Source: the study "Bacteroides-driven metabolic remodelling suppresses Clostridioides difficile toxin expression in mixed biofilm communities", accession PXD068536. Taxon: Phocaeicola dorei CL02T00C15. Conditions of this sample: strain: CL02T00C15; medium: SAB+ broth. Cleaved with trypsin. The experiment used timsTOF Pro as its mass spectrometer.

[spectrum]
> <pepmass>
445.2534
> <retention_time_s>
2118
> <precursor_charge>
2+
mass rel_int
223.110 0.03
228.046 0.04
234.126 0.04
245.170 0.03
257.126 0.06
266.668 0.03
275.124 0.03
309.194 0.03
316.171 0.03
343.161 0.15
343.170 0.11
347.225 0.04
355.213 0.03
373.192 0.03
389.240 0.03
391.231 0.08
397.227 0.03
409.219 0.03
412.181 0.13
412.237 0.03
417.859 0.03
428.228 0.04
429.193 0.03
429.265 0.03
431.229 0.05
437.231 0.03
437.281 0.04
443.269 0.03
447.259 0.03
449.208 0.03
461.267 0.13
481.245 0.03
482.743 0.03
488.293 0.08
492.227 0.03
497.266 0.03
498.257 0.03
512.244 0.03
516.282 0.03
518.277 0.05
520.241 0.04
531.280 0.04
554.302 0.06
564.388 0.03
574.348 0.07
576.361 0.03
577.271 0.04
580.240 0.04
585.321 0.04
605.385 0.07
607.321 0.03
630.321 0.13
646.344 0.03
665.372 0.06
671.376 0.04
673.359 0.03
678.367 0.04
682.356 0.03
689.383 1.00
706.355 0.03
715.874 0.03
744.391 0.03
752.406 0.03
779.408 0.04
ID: SIDINSLK
Confidence: very high, 99%
Mods: none
Theoretical neutral mass: 888.4916 Da
Matched intensity: 34%
Bond coverage: 4 of 7
Neutral mass: 888.492 Da
Order not shown by the fragments: S1-I2, S6-K8
Peak assignments: 347.23 y3, 461.27 y4, 574.35 y5, 689.38 y6, 671.38 y6-H2O